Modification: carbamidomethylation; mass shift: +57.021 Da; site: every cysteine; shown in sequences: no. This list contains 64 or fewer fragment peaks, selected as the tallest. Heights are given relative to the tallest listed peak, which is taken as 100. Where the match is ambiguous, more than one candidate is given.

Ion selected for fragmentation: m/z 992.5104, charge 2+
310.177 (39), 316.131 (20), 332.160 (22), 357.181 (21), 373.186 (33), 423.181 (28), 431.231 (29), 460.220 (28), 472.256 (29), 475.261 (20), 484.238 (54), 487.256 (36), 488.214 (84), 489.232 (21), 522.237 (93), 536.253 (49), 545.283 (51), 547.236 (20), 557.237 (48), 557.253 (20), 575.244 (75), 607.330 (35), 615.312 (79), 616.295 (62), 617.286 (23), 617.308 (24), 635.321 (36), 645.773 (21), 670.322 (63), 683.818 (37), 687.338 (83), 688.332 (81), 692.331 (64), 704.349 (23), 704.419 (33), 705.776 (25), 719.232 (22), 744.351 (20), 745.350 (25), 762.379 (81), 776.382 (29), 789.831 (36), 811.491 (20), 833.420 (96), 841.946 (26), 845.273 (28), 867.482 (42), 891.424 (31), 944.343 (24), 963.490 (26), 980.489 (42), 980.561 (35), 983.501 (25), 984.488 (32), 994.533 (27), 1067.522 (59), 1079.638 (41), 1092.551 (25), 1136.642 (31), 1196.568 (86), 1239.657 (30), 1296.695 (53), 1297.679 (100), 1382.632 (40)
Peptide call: SDVWSLGCVLYELTTLK
Confidence: 99%
Other possibilities: none close
Molecular formula: C90H142N20O28S
Theoretical neutral mass: 1983.0023 Da
Precursor mass error: +2.0 ppm
Matched intensity: 33%
Precursor neutral mass: 1983.006 Da
Fragment ions:
310.177 39 none
316.131 20 none
332.160 22 none
357.181 21 none
373.186 33 internal VWS
423.181 28 none
431.231 29 none
460.220 28 a4
472.256 29 none
475.261 20 none
484.238 54 none
487.256 36 none
488.214 84 b4
489.232 21 none
522.237 93 none
536.253 49 internal CVLY
545.283 51 none
547.236 20 none
557.237 48 b5-H2O
557.253 20 none
575.244 75 b5
607.330 35 none
615.312 79 none
616.295 62 none
617.286 23 none
617.308 24 none
635.321 36 none
645.773 21 none
670.322 63 b6-H2O
683.818 37 none
687.338 83 none
688.332 81 b6
692.331 64 none
704.349 23 none
704.419 33 y6
705.776 25 none
719.232 22 none
744.351 20 none
745.350 25 b7
762.379 81 none
776.382 29 none
789.831 36 none
811.491 20 none
833.420 96 y14-NH3²⁺
841.946 26 y14²⁺
845.273 28 none
867.482 42 y7
891.424 31 none
944.343 24 none
963.490 26 none
980.489 42 none
980.561 35 y8
983.501 25 p-H2O²⁺
984.488 32 none
994.533 27 none
1067.522 59 none
1079.638 41 y9
1092.551 25 none
1136.642 31 none
1196.568 86 none
1239.657 30 y10
1296.695 53 y11
1297.679 100 none
1382.632 40 none

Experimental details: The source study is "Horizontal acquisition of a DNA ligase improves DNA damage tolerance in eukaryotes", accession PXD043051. The sample derives from Adineta vaga. Sample conditions: material: whole animal soluble protein extract. The peptides come from proteins digested with trypsin. These spectra were measured on timsTOF Pro.